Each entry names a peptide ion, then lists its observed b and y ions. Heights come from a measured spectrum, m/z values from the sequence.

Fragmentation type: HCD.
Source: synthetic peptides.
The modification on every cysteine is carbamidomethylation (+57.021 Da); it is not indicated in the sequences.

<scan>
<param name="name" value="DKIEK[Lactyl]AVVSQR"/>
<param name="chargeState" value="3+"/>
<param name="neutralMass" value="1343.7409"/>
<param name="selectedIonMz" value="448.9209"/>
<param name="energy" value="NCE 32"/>
<Mz>152.092 175.119 195.608 244.129 245.143 294.677 303.178 343.690 357.213 379.208 390.210 428.742 486.256 489.278 551.317 588.346 615.364 659.383 686.372 757.409 856.477 859.500 955.546</Mz>
<y>1 16 2 6 3 1 5 21 7 5 52 1 9 100 1 28 4 10 35 30 10 1 1</y>
<ion>"y2^2" "y1" "y3^2" "b2" "y4^2" "y5^2" "y2" "b5^2" "b3" "b6^2" "y3" "b7^2" "b4" "y4" "y9^2" "y5" "y10^2" "y6" "b5" "b6" "b7" "y7" "b8"</ion>
</scan>

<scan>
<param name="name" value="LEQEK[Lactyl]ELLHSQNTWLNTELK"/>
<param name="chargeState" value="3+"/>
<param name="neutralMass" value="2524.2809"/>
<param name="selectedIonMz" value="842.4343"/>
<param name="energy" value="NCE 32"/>
<Mz>147.113 243.134 260.197 359.211 371.193 389.239 452.250 490.287 500.235 502.774 528.285 559.796 604.330 623.825 640.330 667.341 700.351 704.359 717.414 735.870 761.381 792.412 811.905 829.394 848.954 903.493 913.476 942.478 1004.541 1013.534 1055.562 1069.032 1078.055 1118.584 1133.553 1142.084 1190.095 1192.621 1206.606 1246.643 1279.653 1333.675 1407.711 1470.734 1521.754 1583.818 1622.802 1696.902 1825.944</Mz>
<y>47 100 47 1 56 12 5 17 5 1 3 3 38 2 3 5 17 3 43 34 4 13 2 5 8 39 21 2 25 43 6 24 24 18 32 23 2 2 3 14 4 39 2 21 4 1 3 2 1</y>
<ion>"y1" "b2" "y2" "y6^2" "b3" "y3" "y7^2" "y4" "b4" "y8^2" "b8^2" "y9^2" "y5" "y10^2" "b10^2" "y11^2" "b5" "b11^2" "y6" "y12^2" "b12^2" "y13^2" "b13^2" "b6" "y14^2" "y7" "y15^2" "b7" "y8" "y16^2" "b8" "b17^2" "y17^2" "y9" "b18^2" "y18^2" "b19^2" "b9" "y19^2" "y10" "b10" "y11" "b11" "y12" "b12" "y13" "b13" "y14" "y15"</ion>
</scan>

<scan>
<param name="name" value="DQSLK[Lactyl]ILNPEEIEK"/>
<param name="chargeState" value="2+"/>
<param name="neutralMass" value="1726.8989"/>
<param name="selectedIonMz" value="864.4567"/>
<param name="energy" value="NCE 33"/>
<Mz>147.113 244.093 276.155 331.125 389.239 444.209 518.282 642.856 644.325 647.325 744.377 757.409 858.420 870.493 971.504 1084.589 1284.705 1397.789 1484.821</Mz>
<y>6 57 10 39 16 14 17 2 18 4 100 9 55 2 77 70 53 10 14</y>
<ion>"y1" "b2" "y2" "b3" "y3" "b4" "y4" "y10^2" "b5" "y5" "y6" "b6" "y7" "b7" "y8" "y9" "y10" "y11" "y12"</ion>
</scan>

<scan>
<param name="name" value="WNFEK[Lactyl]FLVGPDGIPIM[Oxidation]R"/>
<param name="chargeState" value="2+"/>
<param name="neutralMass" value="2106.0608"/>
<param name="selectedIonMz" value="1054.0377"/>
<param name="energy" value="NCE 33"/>
<Mz>175.119 301.130 448.198 532.291 577.241 702.397 777.357 893.464 914.476 924.425 971.498 1070.566 1183.650 1330.719 1530.835</Mz>
<y>54 57 21 65 15 40 18 5 23 7 100 38 27 19 6</y>
<ion>"y1" "b2" "b3" "y4" "b4" "y6" "b5" "b15^2" "y8" "b6" "y9" "y10" "y11" "y12" "y13"</ion>
</scan>

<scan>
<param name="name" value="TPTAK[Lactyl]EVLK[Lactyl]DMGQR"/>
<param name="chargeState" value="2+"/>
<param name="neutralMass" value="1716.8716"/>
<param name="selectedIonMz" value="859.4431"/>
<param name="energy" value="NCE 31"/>
<Mz>175.119 199.108 303.178 360.199 371.193 491.239 571.309 606.266 700.351 708.358 772.387 799.420 806.383 808.919 912.504 919.467 1018.535 1147.578 1347.694 1358.687 1418.731 1519.778 1616.831</Mz>
<y>100 62 37 22 64 40 22 36 14 39 4 15 59 21 8 44 33 96 24 11 24 20 11</y>
<ion>"y1" "b2" "y2" "y3" "b4" "y4" "b5" "y5" "b6" "b12^2" "b13^2" "b7" "y6" "y13^2" "b8" "y7" "y8" "y9" "y10" "b11" "y11" "y12" "y13"</ion>
</scan>

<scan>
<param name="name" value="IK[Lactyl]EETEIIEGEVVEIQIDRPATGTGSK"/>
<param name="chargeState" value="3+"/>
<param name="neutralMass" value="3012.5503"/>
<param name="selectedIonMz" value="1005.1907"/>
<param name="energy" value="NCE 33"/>
<Mz>147.113 291.166 314.207 443.250 550.283 572.293 672.367 718.373 736.889 786.423 802.383 835.957 874.474 915.467 928.989 989.501 993.511 1050.053 1102.585 1106.595 1221.640 1230.644 1343.728 1350.682 1472.770 1571.839 1670.907 1856.971 1986.014</Mz>
<y>31 16 100 46 15 14 14 21 15 12 16 15 54 15 36 30 39 37 35 23 18 67 50 38 59 50 22 32 21</y>
<ion>"y1" "y3" "b2" "b3" "y6" "b4" "y13^2" "y8" "y14^2" "y15^2" "b6" "y16^2" "y9" "b7" "y18^2" "y10" "y19^2" "y20^2" "y11" "y21^2" "y23^2" "y12" "y13" "y25^2" "y14" "y15" "y16" "y18" "y19"</ion>
</scan>

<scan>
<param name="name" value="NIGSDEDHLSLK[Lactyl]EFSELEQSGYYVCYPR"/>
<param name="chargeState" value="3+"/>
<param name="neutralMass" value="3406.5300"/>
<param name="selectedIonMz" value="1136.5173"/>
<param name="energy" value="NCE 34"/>
<Mz>175.119 228.134 272.172 435.235 981.427 1068.459 1077.482 1181.543 1381.659</Mz>
<y>27 33 100 54 35 25 47 29 33</y>
<ion>"y1" "b2" "y2" "y3" "b9" "b10" "y8" "b11" "b12"</ion>
</scan>

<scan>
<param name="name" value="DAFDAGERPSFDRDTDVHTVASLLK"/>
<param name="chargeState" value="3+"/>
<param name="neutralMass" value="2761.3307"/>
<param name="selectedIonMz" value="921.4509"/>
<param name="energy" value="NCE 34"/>
<Mz>147.113 187.071 260.197 334.140 373.281 460.313 531.350 630.419 727.902 731.466 790.342 840.866 862.369 868.525 898.380 947.914 967.594 1016.443 1066.967 1116.501 1152.020 1195.536 1252.078 1308.549</Mz>
<y>57 10 54 6 13 15 14 6 14 13 20 10 11 9 100 57 13 31 11 8 12 17 30 23</y>
<ion>"y1" "b2" "y2" "b3" "y3" "y4" "y5" "y6" "y13^2" "y7" "b14^2" "b15^2" "b8" "y8" "b16^2" "b17^2" "y9" "b18^2" "b19^2" "b20^2" "b21^2" "b22^2" "b23^2" "b12"</ion>
</scan>

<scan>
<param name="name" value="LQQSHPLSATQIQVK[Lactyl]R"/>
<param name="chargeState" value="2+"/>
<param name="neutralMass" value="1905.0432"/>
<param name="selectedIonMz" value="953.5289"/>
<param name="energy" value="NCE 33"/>
<Mz>175.119 242.150 370.208 375.235 457.241 474.303 594.299 602.362 656.883 715.446 725.412 768.928 804.436 832.958 843.505 891.468 944.552 962.505 1015.589 1102.621 1191.612 1215.706 1304.696 1312.758 1449.817 1531.823 1536.849 1664.908 1731.939</Mz>
<y>7 9 4 2 4 1 11 3 3 3 5 2 3 1 2 1 7 1 5 11 2 5 1 100 6 1 6 2 2</y>
<ion>"y1" "b2" "b3" "y2" "b4" "y3" "b5" "y4" "y11^2" "y5" "y12^2" "y13^2" "b7" "y14^2" "y6" "b8" "y7" "b9" "y8" "y9" "b11" "y10" "b12" "y11" "y12" "b14" "y13" "y14" "b15"</ion>
</scan>

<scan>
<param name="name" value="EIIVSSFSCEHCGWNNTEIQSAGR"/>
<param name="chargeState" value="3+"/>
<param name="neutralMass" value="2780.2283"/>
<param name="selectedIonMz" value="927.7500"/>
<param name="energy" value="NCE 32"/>
<Mz>175.119 232.140 243.134 303.178 356.218 390.210 455.286 488.246 518.268 542.318 631.352 638.307 725.310 746.833 760.395 776.419 815.363 861.442 863.451 879.884 959.900 960.904 975.485 1003.416 1076.950 1089.528 1120.466 1152.524 1163.982 1213.516 1270.058 1275.608 1289.583 1326.600 1332.629 1449.614 1492.660 1506.635 1629.719 1758.761</Mz>
<y>7 12 100 7 44 21 5 1 22 1 17 1 1 1 15 1 9 10 1 3 3 3 8 19 11 13 18 1 57 26 14 5 1 1 14 1 16 1 7 2</y>
<ion>"y1" "y2" "b2" "y3" "b3" "y4" "b4" "y9^2" "y5" "b5" "y6" "y11^2" "b12^2" "y13^2" "y7" "b7" "y14^2" "y8" "b8" "y15^2" "y16^2" "b16^2" "y9" "y17^2" "y18^2" "y10" "y19^2" "b10" "y20^2" "y21^2" "y22^2" "y11" "b11" "y23^2" "y12" "b12" "y13" "b13" "y14" "y15"</ion>
</scan>